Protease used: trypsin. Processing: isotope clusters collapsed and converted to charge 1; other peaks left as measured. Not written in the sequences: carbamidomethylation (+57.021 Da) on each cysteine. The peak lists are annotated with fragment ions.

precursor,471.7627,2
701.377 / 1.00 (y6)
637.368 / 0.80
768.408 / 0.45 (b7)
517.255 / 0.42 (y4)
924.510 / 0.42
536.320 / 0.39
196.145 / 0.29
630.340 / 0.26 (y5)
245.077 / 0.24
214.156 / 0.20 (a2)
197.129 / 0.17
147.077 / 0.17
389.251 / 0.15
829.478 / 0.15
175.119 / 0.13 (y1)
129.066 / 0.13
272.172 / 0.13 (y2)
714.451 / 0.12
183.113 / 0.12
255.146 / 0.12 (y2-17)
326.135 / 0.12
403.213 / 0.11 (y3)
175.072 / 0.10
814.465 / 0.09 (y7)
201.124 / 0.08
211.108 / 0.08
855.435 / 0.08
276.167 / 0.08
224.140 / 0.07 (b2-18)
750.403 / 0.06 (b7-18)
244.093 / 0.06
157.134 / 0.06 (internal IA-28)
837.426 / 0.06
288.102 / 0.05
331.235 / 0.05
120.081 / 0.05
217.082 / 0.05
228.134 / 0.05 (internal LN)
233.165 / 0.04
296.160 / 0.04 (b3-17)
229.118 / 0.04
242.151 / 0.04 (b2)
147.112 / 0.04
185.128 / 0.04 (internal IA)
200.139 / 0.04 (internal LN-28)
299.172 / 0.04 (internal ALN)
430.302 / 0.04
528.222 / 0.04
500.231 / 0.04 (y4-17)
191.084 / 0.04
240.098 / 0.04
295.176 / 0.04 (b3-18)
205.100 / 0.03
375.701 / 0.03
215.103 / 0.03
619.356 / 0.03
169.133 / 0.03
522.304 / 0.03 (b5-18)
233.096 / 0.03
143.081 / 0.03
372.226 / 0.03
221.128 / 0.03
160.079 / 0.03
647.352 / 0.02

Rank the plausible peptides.
  QIALNMPR | 0.99

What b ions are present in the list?
b2 and b7.

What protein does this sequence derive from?
Elongator complex protein 1 (SFRICE_005014, A0A2H1VLT3, Spodoptera frugiperda), residues 71 to 78; the same sequence is also encoded elsewhere (other genes: 2).